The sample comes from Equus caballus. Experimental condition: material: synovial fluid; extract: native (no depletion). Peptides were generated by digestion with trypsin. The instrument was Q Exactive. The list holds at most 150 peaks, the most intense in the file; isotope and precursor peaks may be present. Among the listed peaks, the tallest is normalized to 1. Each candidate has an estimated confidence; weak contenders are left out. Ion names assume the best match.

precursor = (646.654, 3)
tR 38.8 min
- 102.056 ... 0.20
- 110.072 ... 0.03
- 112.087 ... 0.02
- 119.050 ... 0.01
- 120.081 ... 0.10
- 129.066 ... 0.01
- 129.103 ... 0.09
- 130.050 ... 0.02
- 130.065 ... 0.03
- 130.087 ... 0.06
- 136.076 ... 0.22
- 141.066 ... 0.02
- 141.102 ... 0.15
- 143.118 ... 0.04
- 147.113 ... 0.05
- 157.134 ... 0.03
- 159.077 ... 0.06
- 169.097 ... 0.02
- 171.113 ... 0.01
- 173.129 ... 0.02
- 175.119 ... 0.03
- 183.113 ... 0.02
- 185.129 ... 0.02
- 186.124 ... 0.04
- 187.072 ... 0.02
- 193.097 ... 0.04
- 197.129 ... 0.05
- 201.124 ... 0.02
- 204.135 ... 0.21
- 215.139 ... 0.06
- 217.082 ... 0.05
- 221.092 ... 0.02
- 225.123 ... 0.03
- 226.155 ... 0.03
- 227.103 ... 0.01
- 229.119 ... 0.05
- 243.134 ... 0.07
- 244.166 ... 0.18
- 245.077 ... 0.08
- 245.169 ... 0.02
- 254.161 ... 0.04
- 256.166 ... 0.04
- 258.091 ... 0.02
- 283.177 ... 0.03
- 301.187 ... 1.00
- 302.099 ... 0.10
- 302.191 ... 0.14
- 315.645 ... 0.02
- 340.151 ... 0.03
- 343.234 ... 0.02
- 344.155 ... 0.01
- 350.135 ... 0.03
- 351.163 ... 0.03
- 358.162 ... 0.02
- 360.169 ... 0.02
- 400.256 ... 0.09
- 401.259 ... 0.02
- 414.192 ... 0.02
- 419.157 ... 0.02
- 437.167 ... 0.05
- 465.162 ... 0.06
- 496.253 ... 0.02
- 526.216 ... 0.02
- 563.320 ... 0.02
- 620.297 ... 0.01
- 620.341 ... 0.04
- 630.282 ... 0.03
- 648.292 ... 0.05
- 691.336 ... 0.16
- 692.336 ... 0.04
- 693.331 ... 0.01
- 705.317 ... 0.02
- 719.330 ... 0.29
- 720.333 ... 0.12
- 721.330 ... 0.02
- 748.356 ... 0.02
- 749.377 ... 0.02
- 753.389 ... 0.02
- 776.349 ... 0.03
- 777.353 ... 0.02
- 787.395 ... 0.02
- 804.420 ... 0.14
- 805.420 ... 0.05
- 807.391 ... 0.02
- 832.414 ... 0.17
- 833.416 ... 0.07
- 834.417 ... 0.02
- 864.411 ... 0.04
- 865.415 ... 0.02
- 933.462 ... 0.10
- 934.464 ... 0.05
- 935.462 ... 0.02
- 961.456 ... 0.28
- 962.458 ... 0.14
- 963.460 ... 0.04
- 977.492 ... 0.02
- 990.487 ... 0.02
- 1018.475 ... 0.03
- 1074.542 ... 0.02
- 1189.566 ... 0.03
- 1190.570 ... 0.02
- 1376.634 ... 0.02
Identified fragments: 204.135: y1; 301.187: y2; 400.256: y3; 563.320: y4; 620.341: y5; 749.377: y6; 864.411: y7; 977.492: y8; 254.161: b2; 414.192: b3; 648.292: b5; 719.330: b6; 360.169: b6 2+; 832.414: b7; 961.456: b8; 1074.542: b9; 1189.566: b10; 186.124: y1-H2O; 283.177: y2-H2O; 630.282: b5-H2O; 315.645: b5-H2O 2+; 351.163: b6-H2O 2+; 620.297: a5; 691.336: a6; 804.420: a7; 933.462: a8; 141.066: int SA-H2O; 157.134: int AL-CO; 159.077: int SA; 185.129: int AL; 187.072: int EG; 193.097: int GY-CO; 197.129: int VP; 201.124: int LD-CO; 215.139: int LE-CO; 217.082: int DE-CO; 221.092: int GY; 225.123: int LE-H2O; 229.119: int LD; 243.134: int LE; 245.077: int DE; 258.091: int PC(+57.02); 302.099: int DEG; 340.151: int ELD-H2O; 350.135: int EGY; 358.162: int ELD; 465.162: int DEGY; 102.056: imm. E; 112.087: imm. R-NH3; 120.081: imm. F; 136.076: imm. Y; 302.191: y2 iso1; 401.259: y3 iso1; 692.336: a6 iso1; 720.333: b6 iso1; 721.330: b6 iso2; 805.420: a7 iso1; 833.416: b7 iso1; 834.417: b7 iso2; 865.415: y7 iso1; 934.464: a8 iso1; 935.462: a8 iso2; 962.458: b8 iso1; 963.460: b8 iso2; 1190.570: b10 iso1
Ranked matches:
  RPC(+57.02)FSALELDEGYVPK(+57.02)	0.25
  RPC(+57.02)FSALELDE(+57.02)GYVPK	0.10
The doubt is over which residue is modified.
Precursor neutral mass: 1936.940 Da